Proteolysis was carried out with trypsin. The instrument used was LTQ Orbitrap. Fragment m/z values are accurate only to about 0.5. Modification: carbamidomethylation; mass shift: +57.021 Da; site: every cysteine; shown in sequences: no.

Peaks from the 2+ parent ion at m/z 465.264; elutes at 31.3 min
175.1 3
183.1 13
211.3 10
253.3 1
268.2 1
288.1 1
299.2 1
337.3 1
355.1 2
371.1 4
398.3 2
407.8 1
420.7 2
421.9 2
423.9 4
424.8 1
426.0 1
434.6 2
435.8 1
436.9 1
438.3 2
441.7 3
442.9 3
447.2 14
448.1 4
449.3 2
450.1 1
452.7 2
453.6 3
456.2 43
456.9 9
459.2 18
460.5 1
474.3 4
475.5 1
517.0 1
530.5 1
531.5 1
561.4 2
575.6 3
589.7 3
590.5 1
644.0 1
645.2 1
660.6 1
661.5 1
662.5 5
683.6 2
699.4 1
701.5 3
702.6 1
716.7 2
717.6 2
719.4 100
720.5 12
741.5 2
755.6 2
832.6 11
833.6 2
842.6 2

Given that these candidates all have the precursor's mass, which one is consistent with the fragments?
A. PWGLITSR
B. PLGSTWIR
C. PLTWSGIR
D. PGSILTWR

The answer is B.

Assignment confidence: 99%
Identified fragments: y1 (175.1), a2 (183.1), b2 (211.3), b5-18 (438.3), y3 (474.3), y3 isotope (475.5), y4 (575.6), y5 (662.5), y6-18 (701.5), y6-18 isotope (702.6), y6 (719.4), y6 isotope (720.5), y7 (832.6), y7 isotope (833.6)